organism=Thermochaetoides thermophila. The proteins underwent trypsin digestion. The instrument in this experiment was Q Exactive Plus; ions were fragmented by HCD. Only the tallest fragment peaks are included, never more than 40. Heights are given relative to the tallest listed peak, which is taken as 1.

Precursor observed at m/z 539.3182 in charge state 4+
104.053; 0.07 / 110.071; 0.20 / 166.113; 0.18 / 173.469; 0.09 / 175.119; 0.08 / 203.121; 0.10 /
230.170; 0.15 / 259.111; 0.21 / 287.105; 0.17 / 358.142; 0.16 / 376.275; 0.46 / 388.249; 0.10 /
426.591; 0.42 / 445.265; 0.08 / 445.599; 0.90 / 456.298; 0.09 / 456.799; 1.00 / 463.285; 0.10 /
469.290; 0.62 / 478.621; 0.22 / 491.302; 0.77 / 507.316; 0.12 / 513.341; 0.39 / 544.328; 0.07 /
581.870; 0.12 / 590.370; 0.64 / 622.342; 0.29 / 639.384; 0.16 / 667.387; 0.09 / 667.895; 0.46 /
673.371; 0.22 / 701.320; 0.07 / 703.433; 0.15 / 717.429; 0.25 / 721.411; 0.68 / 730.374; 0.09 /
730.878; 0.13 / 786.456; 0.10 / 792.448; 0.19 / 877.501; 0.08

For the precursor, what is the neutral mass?
Evaluating 4 × (m/z − 1.00728) gives 2153.244 Da.

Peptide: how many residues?
Peptide length = 13 residues.

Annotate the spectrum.
y1 +K(+229.16) 376.275, y2 +D 491.302, y3 +V 590.370, y4 +M 721.411, y6 +GV 877.501, b4++ 456.799, b5++ +I 513.341, b6++ +H 581.870, b6+++ 388.249, b7++ +D 639.384, b7+++ 426.591, b8++ +G 667.895, b8+++ 445.599, b9++ +V 717.429, b9+++ 478.621, imm(M) 104.053, imm(H) 110.071, whole tag 230.170

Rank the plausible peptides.
(+229.16)-K(+229.16)IPDIHDGVMVDK(+229.16) (0.99)

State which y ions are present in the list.
y1, y2, y3, y4 and y6.